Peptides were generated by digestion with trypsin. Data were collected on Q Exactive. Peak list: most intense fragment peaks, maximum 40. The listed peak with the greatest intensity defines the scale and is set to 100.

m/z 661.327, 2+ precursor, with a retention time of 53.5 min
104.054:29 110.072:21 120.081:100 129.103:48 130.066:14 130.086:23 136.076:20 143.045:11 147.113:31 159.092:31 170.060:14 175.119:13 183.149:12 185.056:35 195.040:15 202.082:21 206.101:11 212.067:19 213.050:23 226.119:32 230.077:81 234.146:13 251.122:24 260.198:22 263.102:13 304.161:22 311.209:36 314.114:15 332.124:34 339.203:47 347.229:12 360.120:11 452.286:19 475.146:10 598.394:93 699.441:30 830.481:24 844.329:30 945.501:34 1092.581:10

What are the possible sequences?
DNFDMTPAGIIK
P(correct): 99%

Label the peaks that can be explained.
147.113,y1
260.198,y2
598.394,y6
699.441,y7
830.481,y8
945.501,y9
1092.581,y10
230.077,b2
129.103,y1-H2O
130.086,y1-NH3
212.067,b2-H2O
213.050,b2-NH3
360.120,b3-NH3
475.146,b4-NH3
202.082,a2
226.119,int. PAG
263.102,int. FD
339.203,int. PAGI
452.286,int. PAGII
104.054,imm M
120.081,imm F

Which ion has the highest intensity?
What appears at m/z 120.081 is imm F, namely the immonium ion of phenylalanine.